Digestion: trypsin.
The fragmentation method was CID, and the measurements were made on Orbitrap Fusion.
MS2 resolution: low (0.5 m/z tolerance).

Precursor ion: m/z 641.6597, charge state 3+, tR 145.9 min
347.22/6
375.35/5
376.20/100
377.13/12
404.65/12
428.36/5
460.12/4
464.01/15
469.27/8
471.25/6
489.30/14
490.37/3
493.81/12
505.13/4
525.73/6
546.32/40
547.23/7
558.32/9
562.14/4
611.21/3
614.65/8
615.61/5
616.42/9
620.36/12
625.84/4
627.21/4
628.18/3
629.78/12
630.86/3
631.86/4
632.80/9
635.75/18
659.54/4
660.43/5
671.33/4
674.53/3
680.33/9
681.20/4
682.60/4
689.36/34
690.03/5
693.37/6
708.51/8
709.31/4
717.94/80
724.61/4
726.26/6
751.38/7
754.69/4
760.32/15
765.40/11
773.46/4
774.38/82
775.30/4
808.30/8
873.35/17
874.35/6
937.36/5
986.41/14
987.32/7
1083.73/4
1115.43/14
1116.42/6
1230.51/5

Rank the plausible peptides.
[TMT6plex]-DMYSFLEDM[Oxidation]GLK[TMT6plex], 99%

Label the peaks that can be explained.
* 347.22 = y4^2+
* 376.20 = y1
* 377.13 = y1 iso1
* 404.65 = y5^2+
* 469.27 = y6^2+
* 471.25 = y2-18
* 489.30 = y2
* 490.37 = y2 iso1
* 493.81 = b6^2+
* 525.73 = y7^2+
* 546.32 = y3
* 547.23 = y3 iso1
* 558.32 = b7^2+
* 611.21 = a3
* 635.75 = precursor-18^3+
* 680.33 = b9-18^2+
* 689.36 = b9^2+
* 693.37 = y4
* 717.94 = b10^2+
* 726.26 = b4
* 765.40 = b11-18^2+
* 774.38 = b11^2+
* 808.30 = y5
* 873.35 = b5
* 874.35 = b5 iso1
* 937.36 = y6
* 986.41 = b6
* 987.32 = b6 iso1
* 1115.43 = b7
* 1116.42 = b7 iso1
* 1230.51 = b8

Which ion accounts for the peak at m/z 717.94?
m/z 717.94 is labelled b10^2+, which refers to the first 10 residues (DMYSFLEDMG), charge 2+.

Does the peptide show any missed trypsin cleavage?
There are none.

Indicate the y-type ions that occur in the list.
y1, y2, y3, y4, y5, y6 and y7.

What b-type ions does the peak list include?
b4, b5, b6, b7, b8, b9, b10 and b11.